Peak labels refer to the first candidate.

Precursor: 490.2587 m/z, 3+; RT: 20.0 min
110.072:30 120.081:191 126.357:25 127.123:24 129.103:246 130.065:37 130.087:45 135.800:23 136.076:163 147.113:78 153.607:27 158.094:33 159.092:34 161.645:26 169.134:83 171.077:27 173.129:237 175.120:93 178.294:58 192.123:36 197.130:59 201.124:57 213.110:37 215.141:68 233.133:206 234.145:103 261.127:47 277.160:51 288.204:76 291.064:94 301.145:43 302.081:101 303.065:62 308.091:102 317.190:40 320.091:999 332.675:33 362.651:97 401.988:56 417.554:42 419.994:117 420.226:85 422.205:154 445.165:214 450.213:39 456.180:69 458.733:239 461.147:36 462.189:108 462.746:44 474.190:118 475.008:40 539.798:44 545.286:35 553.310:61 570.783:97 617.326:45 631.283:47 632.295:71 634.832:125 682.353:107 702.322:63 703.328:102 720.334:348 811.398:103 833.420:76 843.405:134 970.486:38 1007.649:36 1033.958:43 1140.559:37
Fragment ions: 175.120 [y1 +R]; 553.310 [y4 +SKY]; 277.160 [y4²⁺]; 682.353 [y5 +E]; 811.398 [y6 +E]; 462.746 [y7²⁺ +I]; 1140.559 [y9 +TD]; 570.783 [y9²⁺]; 634.832 [y10²⁺ +K]; 201.124 [b2 +SL]; 458.733 [b8²⁺]; 158.094 [y1-NH3]; 332.675 [y5-H2O²⁺]; 173.129 [a2]; 136.076 [imm. Y]
Interpretation: SLKTDIEESKYR 99%
Modified residues: none; Precursor mass error: -1.8 ppm; Protein: Homer protein homolog 2 (HOMER2, Q9NSB8); Taxon: Homo sapiens; Residues whose order the peaks leave open: S1-L2, T4-D5, S9-Y11

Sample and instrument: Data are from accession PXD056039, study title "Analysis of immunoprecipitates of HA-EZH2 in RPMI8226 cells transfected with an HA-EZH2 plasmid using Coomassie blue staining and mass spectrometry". The sample is from Homo sapiens. The sample: strain: RPMI8226; material: myeloma cell line immunoprecipitate; genotype: transfected with HA-EZH2 plasmid; treatment: anti-HA immunoprecipitation (bait HA-EZH2); extract: anti-HA immunoprecipitate, SDS-PAGE gel band, trypsin digest. Protease used: trypsin. Which instrument and fragmentation? LTQ Orbitrap and HCD.